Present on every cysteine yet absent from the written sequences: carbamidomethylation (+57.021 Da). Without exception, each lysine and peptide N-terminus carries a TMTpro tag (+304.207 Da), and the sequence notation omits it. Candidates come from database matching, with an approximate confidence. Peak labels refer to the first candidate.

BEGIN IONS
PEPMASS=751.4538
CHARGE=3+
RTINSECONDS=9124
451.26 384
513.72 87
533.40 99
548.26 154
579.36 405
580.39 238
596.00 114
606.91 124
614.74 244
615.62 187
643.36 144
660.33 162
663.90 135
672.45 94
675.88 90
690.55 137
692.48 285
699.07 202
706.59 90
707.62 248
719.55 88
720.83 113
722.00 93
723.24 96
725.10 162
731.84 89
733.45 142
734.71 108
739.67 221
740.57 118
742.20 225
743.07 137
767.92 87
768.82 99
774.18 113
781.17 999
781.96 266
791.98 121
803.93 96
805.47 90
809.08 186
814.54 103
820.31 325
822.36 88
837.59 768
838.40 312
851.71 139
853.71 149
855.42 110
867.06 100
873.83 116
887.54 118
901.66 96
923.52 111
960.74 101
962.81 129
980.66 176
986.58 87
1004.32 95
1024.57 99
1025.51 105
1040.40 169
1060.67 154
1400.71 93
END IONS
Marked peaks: {"y1": 451.26, "y2": 579.36, "y3": 692.48, "y4": 805.47, "b2": 533.40, "b5": 887.54, "b6": 986.58, "b8^2": 596.00, "b9^2": 660.33, "b11^2": 781.17, "b12^2": 837.59, "b13^2": 901.66, "b3-H2O": 643.36}
First choice: IDQLIVFGEQLIQK [near certain, 99%]
Modified residues: only the fixed ones
Intensity explained: 34%
Protein's organism: Homo sapiens
Measured neutral mass: 2251.340 Da
Residues the ladder does not order: I1-D2, Q3-I5, F7-G8

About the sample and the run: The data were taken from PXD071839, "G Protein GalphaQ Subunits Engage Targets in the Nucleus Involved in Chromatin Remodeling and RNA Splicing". Material from Homo sapiens was analysed. Sample details: strain: HEK293A; material: cells; extract: streptavidin pulldown of biotinylated proteins; multiplexed conditions: Galphaq(Q209L)-TurboID, Galphaq(wild type)-TurboID, TurboID-CaaX control. Enzyme: trypsin. Setup: Orbitrap Fusion, CID. The fragment scans are low resolution (about ±0.5 m/z).